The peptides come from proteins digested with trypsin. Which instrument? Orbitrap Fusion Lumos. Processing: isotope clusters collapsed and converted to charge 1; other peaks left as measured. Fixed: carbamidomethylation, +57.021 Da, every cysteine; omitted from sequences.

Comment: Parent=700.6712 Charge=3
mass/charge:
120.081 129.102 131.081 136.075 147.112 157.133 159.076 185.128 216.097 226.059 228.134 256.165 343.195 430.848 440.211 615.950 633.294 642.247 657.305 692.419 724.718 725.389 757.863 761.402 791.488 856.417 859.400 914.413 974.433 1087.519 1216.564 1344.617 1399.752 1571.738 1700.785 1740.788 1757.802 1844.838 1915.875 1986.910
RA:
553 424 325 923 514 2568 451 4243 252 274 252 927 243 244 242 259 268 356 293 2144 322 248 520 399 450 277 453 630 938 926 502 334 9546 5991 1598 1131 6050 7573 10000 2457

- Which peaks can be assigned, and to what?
  147.11 is y1 | 859.40 is y7 | 974.43 is y8 | 1087.52 is y9 | 1216.56 is y10 | 1344.62 is y11 | 757.86 is y13++ | 1571.74 is y14 | 1700.79 is y15 | 1757.80 is y16 | 1844.84 is y17 | 1915.88 is y18 | 1986.91 is y19 | 185.13 is b2 | 256.17 is b3 | 343.20 is b4 | 129.10 is y1-H2O | 1740.79 is y16-NH3 | 914.41 is y17-NH3++ | 157.13 is a2 | 131.08 is AS-CO internal | 159.08 is AS internal | 216.10 is ASG internal | 228.13 is GGL internal | 120.08 is imm F

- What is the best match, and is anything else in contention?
  #1 LAASGEGGLQELS(fo)GHFENQK 90%

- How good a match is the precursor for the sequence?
  The computed m/z is 700.6713; the error is therefore -0.1 ppm.